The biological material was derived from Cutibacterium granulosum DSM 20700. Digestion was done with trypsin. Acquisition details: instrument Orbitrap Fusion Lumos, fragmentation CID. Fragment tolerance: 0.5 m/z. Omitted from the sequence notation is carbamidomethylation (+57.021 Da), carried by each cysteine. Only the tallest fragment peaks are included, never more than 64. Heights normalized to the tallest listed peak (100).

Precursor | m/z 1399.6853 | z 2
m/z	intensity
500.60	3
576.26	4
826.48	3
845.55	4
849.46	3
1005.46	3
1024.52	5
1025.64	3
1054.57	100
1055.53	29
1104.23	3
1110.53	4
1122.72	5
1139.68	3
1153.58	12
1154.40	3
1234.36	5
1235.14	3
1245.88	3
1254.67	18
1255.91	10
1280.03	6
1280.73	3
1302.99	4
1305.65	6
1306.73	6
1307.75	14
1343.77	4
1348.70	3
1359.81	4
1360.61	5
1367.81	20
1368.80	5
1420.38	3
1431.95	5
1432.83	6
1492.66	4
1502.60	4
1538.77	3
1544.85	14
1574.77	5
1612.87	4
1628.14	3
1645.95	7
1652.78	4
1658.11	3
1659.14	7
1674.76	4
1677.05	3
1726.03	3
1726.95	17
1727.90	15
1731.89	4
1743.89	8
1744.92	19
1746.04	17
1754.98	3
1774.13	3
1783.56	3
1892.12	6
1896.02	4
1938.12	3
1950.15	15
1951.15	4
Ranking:
1. DAEAYLGEPVTN(deam)AVITVPAYFSDAQR 70%
2. none of these 30%
Fragment ions: 576.26: y5 | 849.46: b8 | 1054.57: y9 | 1055.53: y9 isotope | 1153.58: y10 | 1154.40: y10 isotope | 1254.67: y11 | 1306.73: y24 2+ | 1367.81: y12 | 1368.80: y12 isotope | 1544.85: b15 | 1645.95: b16 | 1726.95: b17-H2O | 1744.92: b17 | 1746.04: b17 isotope | 1896.02: b19-NH3 | 1950.15: y18 | 1951.15: y18 isotope